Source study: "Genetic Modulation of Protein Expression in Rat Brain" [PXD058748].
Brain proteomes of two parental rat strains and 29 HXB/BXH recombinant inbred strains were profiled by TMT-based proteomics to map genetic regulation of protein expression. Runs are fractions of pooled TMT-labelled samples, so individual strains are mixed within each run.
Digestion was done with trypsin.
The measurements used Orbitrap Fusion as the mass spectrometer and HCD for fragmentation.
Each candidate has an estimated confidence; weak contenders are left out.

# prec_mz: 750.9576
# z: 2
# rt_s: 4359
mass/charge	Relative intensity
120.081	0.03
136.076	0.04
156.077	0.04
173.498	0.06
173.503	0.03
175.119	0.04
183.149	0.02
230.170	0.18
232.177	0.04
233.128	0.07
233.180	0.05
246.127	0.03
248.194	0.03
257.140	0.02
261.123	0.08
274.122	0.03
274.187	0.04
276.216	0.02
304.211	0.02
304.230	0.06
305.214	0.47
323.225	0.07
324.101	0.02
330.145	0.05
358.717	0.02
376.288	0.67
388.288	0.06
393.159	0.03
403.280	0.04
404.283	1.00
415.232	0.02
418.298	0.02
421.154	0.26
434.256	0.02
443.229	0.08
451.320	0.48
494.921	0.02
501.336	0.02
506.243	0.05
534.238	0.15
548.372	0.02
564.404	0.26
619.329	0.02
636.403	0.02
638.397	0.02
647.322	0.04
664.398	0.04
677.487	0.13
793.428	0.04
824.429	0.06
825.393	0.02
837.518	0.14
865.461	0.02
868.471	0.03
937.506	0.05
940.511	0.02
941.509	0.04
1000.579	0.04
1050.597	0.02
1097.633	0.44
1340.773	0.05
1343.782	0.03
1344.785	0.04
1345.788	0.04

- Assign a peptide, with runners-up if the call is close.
  [TMTpro]-VPYC[Carbamidomethyl]IIK[TMTpro] [0.99]

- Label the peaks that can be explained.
  404.283 (b1), 376.288 (a1), 451.320 (y1), 305.214 (cleaved tag), 1097.633 (y6), 564.404 (y2), 421.154 (internal PYC[Carbamidomethyl]), 534.238 (internal PYC[Carbamidomethyl]I), 837.518 (y4), 677.487 (y3), 261.123 (internal PY), 233.128 (internal PY-CO), 824.429 (b4), 937.506 (b5), 1000.579 (y5), 647.322 (internal PYC[Carbamidomethyl]II), 664.398 (b3), 136.076 (imm(Y)), 274.122 (internal C[Carbamidomethyl]I), 246.127 (internal C[Carbamidomethyl]I-CO), 1050.597 (b6), 324.101 (internal YC[Carbamidomethyl]), 501.336 (b2), 636.403 (a3)

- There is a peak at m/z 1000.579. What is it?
  At m/z 1000.579 the ion is y5, which denotes the last 5 residues (YCIIK), charge 1+.

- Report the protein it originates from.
  Large ribosomal subunit protein eL8 (Rpl7a, P62425), residues 179 to 185 (not unique: other genes encoding it, 13).

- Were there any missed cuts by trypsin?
  Missed cleavages: none.

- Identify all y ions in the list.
  y1, y2, y3, y4, y5 and y6.